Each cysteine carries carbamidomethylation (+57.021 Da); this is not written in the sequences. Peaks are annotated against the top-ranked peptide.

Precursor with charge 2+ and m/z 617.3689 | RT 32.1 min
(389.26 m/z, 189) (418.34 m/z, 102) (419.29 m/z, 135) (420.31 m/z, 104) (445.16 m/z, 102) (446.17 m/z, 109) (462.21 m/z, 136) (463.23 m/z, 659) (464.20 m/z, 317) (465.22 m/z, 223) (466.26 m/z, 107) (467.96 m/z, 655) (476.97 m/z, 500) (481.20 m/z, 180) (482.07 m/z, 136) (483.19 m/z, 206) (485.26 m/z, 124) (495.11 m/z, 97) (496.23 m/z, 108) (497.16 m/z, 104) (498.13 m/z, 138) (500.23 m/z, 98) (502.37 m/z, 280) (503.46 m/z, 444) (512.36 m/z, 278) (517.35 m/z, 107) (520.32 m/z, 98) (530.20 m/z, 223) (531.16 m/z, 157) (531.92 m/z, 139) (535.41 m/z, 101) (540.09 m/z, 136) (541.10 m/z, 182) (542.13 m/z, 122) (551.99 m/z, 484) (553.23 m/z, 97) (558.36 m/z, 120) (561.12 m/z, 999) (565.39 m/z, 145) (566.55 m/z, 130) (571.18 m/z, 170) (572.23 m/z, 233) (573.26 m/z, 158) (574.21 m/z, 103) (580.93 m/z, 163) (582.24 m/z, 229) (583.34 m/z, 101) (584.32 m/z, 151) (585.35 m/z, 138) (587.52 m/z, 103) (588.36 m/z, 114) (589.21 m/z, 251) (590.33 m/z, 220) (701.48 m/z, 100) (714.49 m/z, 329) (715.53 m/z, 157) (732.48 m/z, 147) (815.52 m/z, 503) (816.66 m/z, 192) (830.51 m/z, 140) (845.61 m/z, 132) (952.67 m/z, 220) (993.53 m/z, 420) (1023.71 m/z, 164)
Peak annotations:
- 389.26: y4
- 502.37: y5 +L
- 714.49: y7 +IV
- 815.52: y8 +T
- 952.67: y9 +H
- 476.97: y9 2+
- 1023.71: y10 +A
- 512.36: y10 2+
- 561.12: y11 2+ +P
- 419.29: b4
- 520.32: b5 +T
- 732.48: b7 +IV
- 845.61: b8 +L
- 715.53: y7 iso1
- 816.66: y8 iso1
Candidate: LPAHTIVLNAGK - high, 99%
Mods: none; Cleavages seen: 7 of 11; Precursor neutral mass: 1232.723 Da; Order not shown by the fragments: I6-V7, N9-K12

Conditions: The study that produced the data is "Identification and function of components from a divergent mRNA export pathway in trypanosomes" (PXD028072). The sample material stems from Trypanosoma cruzi Dm28c. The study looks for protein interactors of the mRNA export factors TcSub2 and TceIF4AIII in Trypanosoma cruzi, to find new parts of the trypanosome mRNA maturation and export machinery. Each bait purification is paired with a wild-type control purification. Affinity-purified proteins were run into 4–12% NuPAGE gel, silver-stained, excised and digested in-gel with trypsin; peptides were analysed by nano LC-MS/MS on C18 with an Orbitrap (data-dependent CID). Experimental condition: strain: Dm28c; genotype: wild type. The digest was prepared with trypsin. Instrument | LTQ Orbitrap XL ETD. Fragments were measured at unit resolution, so match them within 0.5 m/z.